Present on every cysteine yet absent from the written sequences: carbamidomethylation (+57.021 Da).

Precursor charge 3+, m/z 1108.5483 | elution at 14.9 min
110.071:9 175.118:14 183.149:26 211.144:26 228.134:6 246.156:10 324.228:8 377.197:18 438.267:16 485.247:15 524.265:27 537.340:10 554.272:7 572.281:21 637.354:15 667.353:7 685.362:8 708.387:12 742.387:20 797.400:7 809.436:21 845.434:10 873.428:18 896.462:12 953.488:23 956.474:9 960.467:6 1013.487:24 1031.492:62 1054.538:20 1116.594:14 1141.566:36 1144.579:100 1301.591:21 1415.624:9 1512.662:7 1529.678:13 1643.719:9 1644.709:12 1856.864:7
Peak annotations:
m/z 110.071: imm H
m/z 175.118: y1
m/z 228.134: int(IN)
m/z 246.156: y2
m/z 377.197: y3
m/z 485.247: b4
m/z 524.265: y4
m/z 554.272: b5-H2O
m/z 572.281: b5
m/z 637.354: y5
m/z 667.353: b6-H2O
m/z 685.362: b6
m/z 708.387: y6
m/z 742.387: b7
m/z 809.436: y7
m/z 845.434: a8
m/z 873.428: b8
m/z 896.462: y8
m/z 953.488: y9
m/z 956.474: b9-H2O
m/z 1013.487: b10-H2O
m/z 1031.492: b10
m/z 1054.538: y10
m/z 1144.579: b11
Plausible peptides:
* AIYHSLGMTGIP[+15.9949]IINVNNNCATGSTALFMAR	fairly confident
Formula: C143H231N41O44S3
Calculated mass: 3322.6261 Da
Explained intensity: 68%
Cleavages seen: 17 of 30
Measured neutral mass: 3322.623 Da
Order taken from the database: A1-H4, T9-G10, P12-A21

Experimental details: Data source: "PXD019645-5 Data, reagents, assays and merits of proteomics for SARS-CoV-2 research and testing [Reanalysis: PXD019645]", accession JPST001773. Digest: trypsin. MS instrument: Orbitrap Fusion Lumos.